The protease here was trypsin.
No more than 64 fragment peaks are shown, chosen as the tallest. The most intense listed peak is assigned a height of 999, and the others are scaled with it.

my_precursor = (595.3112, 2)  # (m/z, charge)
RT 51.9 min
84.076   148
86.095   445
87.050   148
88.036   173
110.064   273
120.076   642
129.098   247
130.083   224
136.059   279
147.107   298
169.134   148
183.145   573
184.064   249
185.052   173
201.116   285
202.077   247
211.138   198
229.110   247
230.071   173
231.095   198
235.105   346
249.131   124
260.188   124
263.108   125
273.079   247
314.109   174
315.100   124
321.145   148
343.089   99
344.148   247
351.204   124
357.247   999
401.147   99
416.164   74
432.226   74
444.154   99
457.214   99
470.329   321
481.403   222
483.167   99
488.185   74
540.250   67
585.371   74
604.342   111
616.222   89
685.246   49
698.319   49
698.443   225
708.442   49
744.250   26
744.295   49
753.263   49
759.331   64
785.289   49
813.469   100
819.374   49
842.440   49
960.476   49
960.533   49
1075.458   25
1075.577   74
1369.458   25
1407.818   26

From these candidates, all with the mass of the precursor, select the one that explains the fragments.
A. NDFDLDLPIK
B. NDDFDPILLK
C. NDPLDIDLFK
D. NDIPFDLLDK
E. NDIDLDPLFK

Answer: A (NDFDLDLPIK).

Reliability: 99%
Ion assignments:
Imm-L/I 86.095
y1-17 130.083
y1 147.107
a2 202.077
b2 230.071
y2 260.188
internal-DLD 344.148
y3 357.247
y4 470.329
y5 585.371
y6 698.443
y7 813.469
y8 960.533
y9 1075.577